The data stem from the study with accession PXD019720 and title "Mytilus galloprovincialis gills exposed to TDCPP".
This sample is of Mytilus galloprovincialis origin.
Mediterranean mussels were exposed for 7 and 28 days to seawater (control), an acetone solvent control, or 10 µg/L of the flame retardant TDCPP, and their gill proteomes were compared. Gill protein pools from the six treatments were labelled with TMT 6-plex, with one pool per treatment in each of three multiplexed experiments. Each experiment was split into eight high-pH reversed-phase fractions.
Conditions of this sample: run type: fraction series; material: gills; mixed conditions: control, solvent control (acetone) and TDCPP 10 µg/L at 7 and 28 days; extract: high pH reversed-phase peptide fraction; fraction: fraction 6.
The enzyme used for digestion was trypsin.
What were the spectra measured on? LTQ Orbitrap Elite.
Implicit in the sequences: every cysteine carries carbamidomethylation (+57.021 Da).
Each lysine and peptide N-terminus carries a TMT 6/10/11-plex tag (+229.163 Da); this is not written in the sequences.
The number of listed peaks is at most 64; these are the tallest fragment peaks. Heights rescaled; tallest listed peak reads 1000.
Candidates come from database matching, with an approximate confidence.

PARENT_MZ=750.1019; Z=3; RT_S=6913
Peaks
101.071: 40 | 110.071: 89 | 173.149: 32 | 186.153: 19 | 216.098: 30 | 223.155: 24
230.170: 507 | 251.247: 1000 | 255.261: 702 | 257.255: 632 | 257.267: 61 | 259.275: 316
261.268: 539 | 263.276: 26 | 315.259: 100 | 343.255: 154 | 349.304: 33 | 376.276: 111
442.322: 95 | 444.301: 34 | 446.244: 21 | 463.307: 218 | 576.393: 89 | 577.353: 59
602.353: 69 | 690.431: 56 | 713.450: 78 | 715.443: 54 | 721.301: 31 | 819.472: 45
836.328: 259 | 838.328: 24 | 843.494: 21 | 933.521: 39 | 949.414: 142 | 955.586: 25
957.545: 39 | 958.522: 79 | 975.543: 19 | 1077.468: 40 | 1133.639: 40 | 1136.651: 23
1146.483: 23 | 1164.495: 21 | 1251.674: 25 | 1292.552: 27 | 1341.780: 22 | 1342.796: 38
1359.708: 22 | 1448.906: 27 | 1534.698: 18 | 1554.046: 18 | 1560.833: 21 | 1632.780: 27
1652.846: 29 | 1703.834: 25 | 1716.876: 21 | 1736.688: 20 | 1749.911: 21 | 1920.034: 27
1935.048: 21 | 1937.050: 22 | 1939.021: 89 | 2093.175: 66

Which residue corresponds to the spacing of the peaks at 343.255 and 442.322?
Observed difference: 99.067. Matching residue: valine (V). Residue mass: 99.068.

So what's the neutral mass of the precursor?
Result 2247.284 Da; calc: (m/z − 1.00728) × 3.

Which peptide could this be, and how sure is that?
LVCLQDKNELNSK (0.99)

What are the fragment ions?
101.07	imm(Q)
223.16	y2-H2O++
230.17	whole tag
315.26	a1
343.26	b1
376.28	y1
442.32	b2
463.31	y2
577.35	y3
602.35	b3
690.43	y4
715.44	b4
819.47	y5
843.49	b5
933.52	y6
958.52	b6
Likely interfering peptide: SECDDLQSQLQHISK, charge 3, m/z 749.39; its peaks: b2 446.24, y3 576.39, y4 713.45, b4 721.30, b5 836.33, b6 949.41, b7 1077.47